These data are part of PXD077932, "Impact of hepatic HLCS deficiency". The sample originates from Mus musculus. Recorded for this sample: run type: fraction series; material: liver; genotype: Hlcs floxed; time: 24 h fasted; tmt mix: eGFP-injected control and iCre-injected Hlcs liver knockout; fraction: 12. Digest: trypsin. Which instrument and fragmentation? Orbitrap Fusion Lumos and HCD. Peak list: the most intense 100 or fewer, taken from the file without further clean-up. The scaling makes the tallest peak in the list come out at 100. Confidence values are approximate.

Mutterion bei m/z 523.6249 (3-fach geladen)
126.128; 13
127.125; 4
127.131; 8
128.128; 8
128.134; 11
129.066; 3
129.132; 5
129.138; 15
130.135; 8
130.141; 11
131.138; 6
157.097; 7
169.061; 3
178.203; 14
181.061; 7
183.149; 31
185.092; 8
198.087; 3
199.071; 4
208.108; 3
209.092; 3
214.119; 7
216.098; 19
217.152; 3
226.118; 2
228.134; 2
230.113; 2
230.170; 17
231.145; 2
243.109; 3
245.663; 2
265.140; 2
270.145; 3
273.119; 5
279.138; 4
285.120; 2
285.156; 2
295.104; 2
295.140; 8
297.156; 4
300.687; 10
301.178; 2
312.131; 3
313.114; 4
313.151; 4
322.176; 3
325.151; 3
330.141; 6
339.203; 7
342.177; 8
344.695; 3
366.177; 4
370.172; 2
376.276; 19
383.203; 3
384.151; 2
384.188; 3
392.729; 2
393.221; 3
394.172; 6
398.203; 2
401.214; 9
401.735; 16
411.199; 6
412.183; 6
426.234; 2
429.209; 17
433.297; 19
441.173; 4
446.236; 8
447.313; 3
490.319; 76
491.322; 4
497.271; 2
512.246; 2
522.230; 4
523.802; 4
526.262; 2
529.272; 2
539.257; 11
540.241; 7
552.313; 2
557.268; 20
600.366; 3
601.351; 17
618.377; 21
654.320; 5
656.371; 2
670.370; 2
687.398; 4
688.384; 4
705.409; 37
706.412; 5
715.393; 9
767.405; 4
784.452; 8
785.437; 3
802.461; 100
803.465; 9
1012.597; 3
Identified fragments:
ion	m/z
y1 +K[+229.1629]	376.276
y2 +G	433.297
y2++	217.152
y3 +G	490.319
y3++	245.663
y4 +Q	618.377
y5 +S	705.409
y6 +P	802.461
y6++	401.735
y8 +PI	1012.597
b2 +SQ	216.098
b3 +G	273.119
b4 +G	330.141
b5 +V	429.209
b6 +Q	557.268
b7 +P	654.320
b8 +I	767.405
y4-H2O	600.366
y4-NH3	601.351
y4-NH3++	301.178
y5-H2O	687.398
y5-NH3	688.384
y5-NH3++	344.695
y6-H2O	784.452
y6-NH3	785.437
y6-H2O++	392.729
y6-NH3++	393.221
b2-H2O	198.087
b2-NH3	199.071
b4-H2O	312.131
b4-NH3	313.114
b5-H2O	411.199
b5-NH3	412.183
b6-H2O	539.257
b6-NH3	540.241
a5	401.214
a6	529.272
internal GV	157.097
internal PS	185.092
internal GGV	214.119
internal QP	226.118
internal VQ	228.134
internal QGG	243.109
internal GVQ	285.156
internal PSQ-H2O	295.140
internal PSQ	313.151
internal QPI	339.203
internal QGGV	342.177
internal PSQG	370.172
internal IPSQ	426.234
whole tag	230.170
reporter ion	126.128
reporter ion	127.125
reporter ion	127.131
reporter ion	128.128
reporter ion	128.134
reporter ion	129.132
reporter ion	129.138
reporter ion	130.135
reporter ion	130.141
reporter ion	131.138
y3 isotope	491.322
y5 isotope	706.412
y6 isotope	803.465
Call: SQGGVQPIPSQGGK[+229.1629], 99%
Elemental formula: C64[13C]4H114N19[15N]O22 | Calculated monoisotopic mass: 1567.8521 Da | Matched intensity: 80% | Backbone bonds with an ion: 12 of 13 | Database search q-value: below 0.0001 | Source protein: Constitutive coactivator of PPAR-gamma-like protein 1 (FAM120A, Q6A0A9) | Organism: Mus musculus